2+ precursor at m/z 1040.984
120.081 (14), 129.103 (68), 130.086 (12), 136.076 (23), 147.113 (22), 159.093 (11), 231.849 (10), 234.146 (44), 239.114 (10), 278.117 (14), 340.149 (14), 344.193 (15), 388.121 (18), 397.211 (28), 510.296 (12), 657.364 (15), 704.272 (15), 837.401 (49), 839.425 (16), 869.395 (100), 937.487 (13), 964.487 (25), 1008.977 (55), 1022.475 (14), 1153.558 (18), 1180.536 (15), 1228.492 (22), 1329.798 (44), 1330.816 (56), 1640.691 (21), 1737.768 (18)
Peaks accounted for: 147.113 y1, 234.146 y2, 397.211 y3, 510.296 y4, 657.364 y5, 964.487 y8, 1180.536 y10, 1640.691 y14, 1737.768 y15, 869.395 y15^2, 344.193 b3, 129.103 y1-H2O, 130.086 y1-NH3, 120.081 immonium F, 136.076 immonium Y
Sequences that fit:
* KNTPPTM[Oxidation]DTDGSYFLYSK - 85%
* KNTPP[Oxidation]TMDTDGSYFLYSK - 5%
* KNTP[Oxidation]PTMDTDGSYFLYSK - 5%
The doubt is over which residue is modified.
Modified residues: oxidation on M7
Formula: C92H137N21O32S
Calculated monoisotopic mass: 2079.9459 Da
Explained intensity: 53%
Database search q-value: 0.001
Specificity: one end was not made by the enzyme
Order not fixed by the main ion series: K1-T3, P5-D8, T9-D10, G11-Y13

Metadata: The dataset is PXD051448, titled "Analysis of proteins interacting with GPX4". This one is from Homo sapiens. Sample conditions: strain: HEK293T; material: cell lysate; genotype: empty vector; extract: anti-Flag immunoprecipitation. The sample was digested using trypsin. Recorded with HCD fragmentation (instrument: LTQ Orbitrap).